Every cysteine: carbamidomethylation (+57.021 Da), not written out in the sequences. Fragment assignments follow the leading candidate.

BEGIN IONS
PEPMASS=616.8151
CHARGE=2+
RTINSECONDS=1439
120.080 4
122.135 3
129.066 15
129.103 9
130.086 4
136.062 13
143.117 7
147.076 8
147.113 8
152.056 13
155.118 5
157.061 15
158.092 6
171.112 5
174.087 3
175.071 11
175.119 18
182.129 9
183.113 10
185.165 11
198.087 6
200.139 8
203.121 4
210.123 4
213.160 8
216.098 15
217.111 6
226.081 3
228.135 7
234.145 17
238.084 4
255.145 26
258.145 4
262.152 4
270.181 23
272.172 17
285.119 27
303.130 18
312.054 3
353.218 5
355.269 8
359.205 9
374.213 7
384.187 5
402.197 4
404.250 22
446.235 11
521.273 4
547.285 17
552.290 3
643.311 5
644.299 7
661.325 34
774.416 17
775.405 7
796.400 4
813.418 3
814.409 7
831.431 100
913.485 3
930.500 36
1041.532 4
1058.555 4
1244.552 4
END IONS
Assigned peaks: int. GL-CO (143.12), a2 (147.08), b2-H2O (157.06), y1-NH3 (158.09), int. GL (171.11), b2 (175.07), y1 (175.12), int. SQ-H2O (198.09), int. QV-CO (200.14), int. SQ (216.10), int. QV (228.14), y2-NH3 (255.15), int. VGL (270.18), y2 (272.17), b3-H2O (285.12), b3 (303.13), y3 (359.21), b4-H2O (384.19), b4 (402.20), y4 (446.24), y10-NH3²⁺ (521.27), y5 (547.29), y6-H2O (643.31), y6-NH3 (644.30), y6 (661.33), y7 (774.42), y8-H2O (813.42), y8-NH3 (814.41), y8 (831.43), y9 (930.50), y10-NH3 (1041.53), y10 (1058.56)
Leading candidate: SSQVGLNTSSPR
Est. probability: 0.99
Elemental formula: C49H85N17O20
Theoretical neutral mass: 1231.6157 Da
Backbone bonds with an ion: 10 of 11
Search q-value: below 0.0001
Neutral mass: 1231.616 Da

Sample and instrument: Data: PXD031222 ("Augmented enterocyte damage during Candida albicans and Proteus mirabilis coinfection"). The study's record names Candida albicans and Proteus mirabilis HI4320. Sample conditions: strain: HI4320; medium: KBM cell culture medium; treatment: none (unconditioned medium); time: 5 h. Digestion protease: trypsin. For these measurements the instrument was Q Exactive HF.